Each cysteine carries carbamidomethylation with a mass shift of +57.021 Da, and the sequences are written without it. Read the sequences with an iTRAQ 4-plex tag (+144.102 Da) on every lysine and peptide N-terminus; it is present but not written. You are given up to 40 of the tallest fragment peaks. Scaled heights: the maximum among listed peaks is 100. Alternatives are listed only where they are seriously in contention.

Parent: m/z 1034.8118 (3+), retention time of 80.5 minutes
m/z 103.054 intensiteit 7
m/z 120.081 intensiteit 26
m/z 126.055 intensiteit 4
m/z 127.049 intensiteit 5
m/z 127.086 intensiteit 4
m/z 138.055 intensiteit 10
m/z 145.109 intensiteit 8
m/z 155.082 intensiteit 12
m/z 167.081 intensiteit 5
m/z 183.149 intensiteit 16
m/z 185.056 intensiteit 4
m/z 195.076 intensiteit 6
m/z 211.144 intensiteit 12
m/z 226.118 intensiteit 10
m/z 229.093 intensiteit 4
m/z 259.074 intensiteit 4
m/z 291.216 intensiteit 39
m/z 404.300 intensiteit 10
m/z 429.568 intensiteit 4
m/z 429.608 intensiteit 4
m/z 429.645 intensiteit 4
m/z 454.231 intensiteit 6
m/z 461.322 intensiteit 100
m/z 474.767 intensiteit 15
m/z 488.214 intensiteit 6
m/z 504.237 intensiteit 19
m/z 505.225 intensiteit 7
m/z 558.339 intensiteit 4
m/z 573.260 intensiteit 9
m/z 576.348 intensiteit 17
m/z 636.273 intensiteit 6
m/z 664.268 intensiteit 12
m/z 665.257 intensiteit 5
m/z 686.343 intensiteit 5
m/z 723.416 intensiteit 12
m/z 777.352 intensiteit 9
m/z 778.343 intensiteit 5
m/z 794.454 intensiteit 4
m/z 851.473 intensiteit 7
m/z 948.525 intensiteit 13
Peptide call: NMNCIEM(+15.99)GGNPLENSGFEPGAFDGLK
Conf.: 0.90
Chemical formula: C126[13C]6H204N34[15N]2O44S3
Matched intensity: 81%
Bond coverage: 11 of 25
Taxon: Homo sapiens
Stretches of unproven order: N1-N3, E6-E18
Matched peaks:
120.08,imm F
127.09,PG-CO internal
145.11,cleaved tag
155.08,PG internal
183.15,PL-CO internal
211.14,PL internal
226.12,PGA internal
229.09,GGN internal
291.22,y(1)
404.30,y(2)
454.23,NPLE internal
461.32,y(3)
474.77,y(8)(2+)
488.21,PGAFD internal
504.24,b(3)
558.34,y(4)-H2O
576.35,y(4)
636.27,a(4)
664.27,b(4)
723.42,y(5)
777.35,b(5)
794.45,y(6)
851.47,y(7)
948.53,y(8)

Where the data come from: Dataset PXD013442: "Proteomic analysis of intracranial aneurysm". Sampled organism(s): Homo sapiens. Experimental condition: material: brain vessel tissue; groups in itraq mix: control and three intracranial aneurysm subgroups (pooled). Peptides were generated by digestion with trypsin. Setup: LTQ Orbitrap, HCD.